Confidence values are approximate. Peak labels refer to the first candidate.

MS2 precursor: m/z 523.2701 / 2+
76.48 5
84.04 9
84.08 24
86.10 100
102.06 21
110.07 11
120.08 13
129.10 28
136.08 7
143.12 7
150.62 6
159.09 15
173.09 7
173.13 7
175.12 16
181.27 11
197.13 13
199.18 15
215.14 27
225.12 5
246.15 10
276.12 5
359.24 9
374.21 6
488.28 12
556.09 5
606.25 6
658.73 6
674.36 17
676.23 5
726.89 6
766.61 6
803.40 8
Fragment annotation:
  84.04 immonium E-H2O
  86.10 immonium L/I
  102.06 a1
  159.09 immonium W
  175.12 y1
  215.14 a2
  225.12 b2-H2O
  246.15 y2
  359.24 y3
  488.28 y4
  674.36 y5
  803.40 y6
Best candidate: ELEWEIAR, 99%
Modifications: none
Calculated monoisotopic mass: 1044.5240 Da
Mass error: +1.6 ppm
Backbone bonds with an ion: 6 of 7
Source protein: Protein canopy homolog 2 (Cnpy2, Q9QXT0)
Peptide ends: one end was not made by the enzyme

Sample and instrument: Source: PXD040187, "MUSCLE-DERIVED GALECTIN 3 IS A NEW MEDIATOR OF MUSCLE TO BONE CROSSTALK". Source organism: Mus musculus. Peptides were generated by digestion with trypsin. Data acquired on Q Exactive.